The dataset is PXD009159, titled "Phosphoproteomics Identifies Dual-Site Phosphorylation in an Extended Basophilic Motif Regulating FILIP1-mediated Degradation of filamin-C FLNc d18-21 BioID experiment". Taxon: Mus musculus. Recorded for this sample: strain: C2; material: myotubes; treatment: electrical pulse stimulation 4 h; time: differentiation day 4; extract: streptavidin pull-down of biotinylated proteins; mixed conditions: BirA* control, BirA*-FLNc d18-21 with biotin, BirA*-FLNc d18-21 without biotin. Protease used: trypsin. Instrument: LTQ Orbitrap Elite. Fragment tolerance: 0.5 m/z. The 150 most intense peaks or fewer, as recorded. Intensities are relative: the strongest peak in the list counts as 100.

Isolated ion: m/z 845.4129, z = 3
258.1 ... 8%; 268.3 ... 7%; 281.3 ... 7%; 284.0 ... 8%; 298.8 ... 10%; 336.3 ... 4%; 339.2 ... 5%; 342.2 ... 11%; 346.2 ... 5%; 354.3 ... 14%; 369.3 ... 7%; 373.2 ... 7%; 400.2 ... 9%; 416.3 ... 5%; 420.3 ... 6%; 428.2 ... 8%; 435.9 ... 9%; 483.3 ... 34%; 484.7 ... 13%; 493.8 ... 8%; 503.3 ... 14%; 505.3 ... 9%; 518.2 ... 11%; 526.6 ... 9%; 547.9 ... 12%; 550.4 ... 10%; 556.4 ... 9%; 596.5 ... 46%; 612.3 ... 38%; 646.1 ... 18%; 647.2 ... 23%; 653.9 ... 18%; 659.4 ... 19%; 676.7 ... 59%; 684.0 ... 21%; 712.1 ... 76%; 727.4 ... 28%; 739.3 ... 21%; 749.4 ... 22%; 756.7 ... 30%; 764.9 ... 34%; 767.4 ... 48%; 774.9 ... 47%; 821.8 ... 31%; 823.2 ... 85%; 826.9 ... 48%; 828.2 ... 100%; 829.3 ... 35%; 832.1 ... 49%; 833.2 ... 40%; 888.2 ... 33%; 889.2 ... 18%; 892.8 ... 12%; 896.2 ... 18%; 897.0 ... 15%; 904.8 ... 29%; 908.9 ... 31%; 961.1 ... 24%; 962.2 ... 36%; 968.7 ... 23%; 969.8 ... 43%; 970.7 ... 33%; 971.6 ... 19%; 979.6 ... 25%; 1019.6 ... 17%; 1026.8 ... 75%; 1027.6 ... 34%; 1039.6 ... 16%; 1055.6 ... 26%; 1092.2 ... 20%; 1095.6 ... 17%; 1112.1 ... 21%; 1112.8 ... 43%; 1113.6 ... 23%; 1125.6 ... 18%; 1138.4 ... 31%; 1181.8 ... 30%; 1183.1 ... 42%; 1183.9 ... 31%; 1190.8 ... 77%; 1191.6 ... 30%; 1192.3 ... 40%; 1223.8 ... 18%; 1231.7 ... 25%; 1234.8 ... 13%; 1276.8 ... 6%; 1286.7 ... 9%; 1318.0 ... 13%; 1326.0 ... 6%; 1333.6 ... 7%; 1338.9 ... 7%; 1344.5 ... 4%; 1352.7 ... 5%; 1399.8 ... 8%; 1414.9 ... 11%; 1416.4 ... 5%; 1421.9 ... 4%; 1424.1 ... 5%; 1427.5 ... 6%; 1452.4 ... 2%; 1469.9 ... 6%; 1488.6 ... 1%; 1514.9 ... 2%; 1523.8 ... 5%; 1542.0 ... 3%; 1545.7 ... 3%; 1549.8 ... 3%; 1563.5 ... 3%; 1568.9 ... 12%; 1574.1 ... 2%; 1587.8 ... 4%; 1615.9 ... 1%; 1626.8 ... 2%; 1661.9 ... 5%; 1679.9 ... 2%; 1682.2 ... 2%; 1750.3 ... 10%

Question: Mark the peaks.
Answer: 354.3 -> y3 +QAK[Label:13C(6)15N(2)], 483.3 -> y4 +E, 596.5 -> y5 +L, 298.8 -> y5++, 727.4 -> y6 +M, 428.2 -> y7++ +Q, 968.7 -> y8 +I, 1055.6 -> y9 +S, 1112.8 -> y10 +G, 369.3 -> b6++, 979.6 -> b8 +EL, 547.9 -> b9++ +D, 1223.8 -> b10 +E, 612.3 -> b10++, 676.7 -> b11++ +Q, 712.1 -> b12++ +A, 1679.9 -> b15 +GSI, 904.8 -> b16++ +Q, 969.8 -> b17++ +M, 1026.8 -> b18++ +L, 1190.8 -> b21++ +EQA, 336.3 -> y3-H2O, 1095.6 -> y10-NH3, 1019.6 -> y18-H2O++, 1549.8 -> b14-NH3, 1661.9 -> b15-H2O, 961.1 -> b17-H2O++, 1181.8 -> b21-H2O++, 1113.6 -> y10 13C

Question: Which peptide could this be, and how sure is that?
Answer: VK[Label:13C(6)15N(2)]DQEEELDEQAGSIQMLEQAK[Label:13C(6)15N(2)]
P(correct): 99%

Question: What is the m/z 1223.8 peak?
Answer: The identity of the m/z 1223.8 peak is b10: the first 10 residues (VKDQEEELDE), charge 1+.

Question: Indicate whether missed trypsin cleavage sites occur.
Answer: Zero.

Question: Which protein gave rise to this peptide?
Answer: Unconventional myosin-XVIIIa (Myo18a, Q9JMH9), residues 1547 to 1568.

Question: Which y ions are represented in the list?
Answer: y3, y4, y5, y6, y7, y8, y9 and y10.